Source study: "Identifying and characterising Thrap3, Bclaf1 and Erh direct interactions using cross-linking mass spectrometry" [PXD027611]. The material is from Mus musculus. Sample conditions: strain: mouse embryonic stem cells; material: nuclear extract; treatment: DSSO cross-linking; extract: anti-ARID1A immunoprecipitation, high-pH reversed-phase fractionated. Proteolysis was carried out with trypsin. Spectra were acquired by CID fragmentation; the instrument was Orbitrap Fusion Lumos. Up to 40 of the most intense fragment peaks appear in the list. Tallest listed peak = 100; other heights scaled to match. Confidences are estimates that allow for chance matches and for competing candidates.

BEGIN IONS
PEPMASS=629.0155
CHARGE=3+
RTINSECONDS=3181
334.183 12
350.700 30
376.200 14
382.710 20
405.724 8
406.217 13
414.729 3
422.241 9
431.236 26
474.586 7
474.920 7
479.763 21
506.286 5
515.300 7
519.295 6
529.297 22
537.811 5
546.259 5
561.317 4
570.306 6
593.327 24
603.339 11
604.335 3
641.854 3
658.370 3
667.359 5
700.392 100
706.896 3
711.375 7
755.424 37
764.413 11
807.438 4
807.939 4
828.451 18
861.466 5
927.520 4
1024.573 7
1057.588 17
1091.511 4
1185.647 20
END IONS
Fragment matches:
1057.588	y9
529.297	y9²⁺
1185.647	y10 +Q
593.327	y10²⁺
700.392	b6
350.700	b6²⁺
828.451	b7 +Q
414.729	b7²⁺
807.438	b14²⁺
405.724	b7-H2O²⁺
406.217	b7-NH3²⁺
807.939	b14²⁺ iso1
Putative peptide: LKDETLQPFFE[-18.0106]GLLPR - 0.30